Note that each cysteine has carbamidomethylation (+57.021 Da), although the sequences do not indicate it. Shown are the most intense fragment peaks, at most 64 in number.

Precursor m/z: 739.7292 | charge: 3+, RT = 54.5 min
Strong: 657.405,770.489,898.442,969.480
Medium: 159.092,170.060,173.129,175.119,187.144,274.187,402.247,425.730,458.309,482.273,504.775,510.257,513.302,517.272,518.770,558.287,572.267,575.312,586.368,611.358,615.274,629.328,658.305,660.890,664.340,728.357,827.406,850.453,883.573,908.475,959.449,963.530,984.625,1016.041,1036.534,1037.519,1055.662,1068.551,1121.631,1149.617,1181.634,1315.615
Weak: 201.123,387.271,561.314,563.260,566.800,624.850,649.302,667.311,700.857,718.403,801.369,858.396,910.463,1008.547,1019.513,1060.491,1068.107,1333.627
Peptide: WPQRPATAQLVAAYFDQVR
Certainty: 0.90
Other possibilities: none close
Calculated monoisotopic mass: 2216.1491 Da
Mass error: +7.5 ppm
Explained intensity: 44%
Backbone bonds with an ion: 12 of 18
Protein: Branched-chain amino acid aminotransferase (FRAAL4661, Q0RGT3)
Species: Frankia alni
Observed mass: 2216.166 Da
Residues whose order the peaks leave open: P2-A8
Peak labels: 175.119 -> y1 +R, 274.187 -> y2 +V, 402.247 -> y3 +Q, 517.272 -> y4 +D, 664.340 -> y5 +F, 827.406 -> y6 +Y, 898.442 -> y7 +A, 969.480 -> y8 +A, 1068.551 -> y9 +V, 1181.634 -> y10 +L, 1016.041 -> y18^2+, 908.475 -> b8, 1036.534 -> b9 +Q, 518.770 -> b9^2+, 1149.617 -> b10 +L, 575.312 -> b10^2+, 624.850 -> b11^2+ +V, 1019.513 -> b9-NH3, 510.257 -> b9-NH3^2+, 566.800 -> b10-NH3^2+, 159.092 -> W immonium

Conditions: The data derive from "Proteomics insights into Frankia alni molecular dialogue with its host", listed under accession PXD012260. Organism of origin: Frankia alni ACN14a. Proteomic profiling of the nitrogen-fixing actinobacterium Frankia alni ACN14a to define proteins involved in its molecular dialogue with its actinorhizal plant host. Conditions of this sample: strain: ACN14a. The proteins were cleaved with trypsin. Note that the instrument was Q Exactive.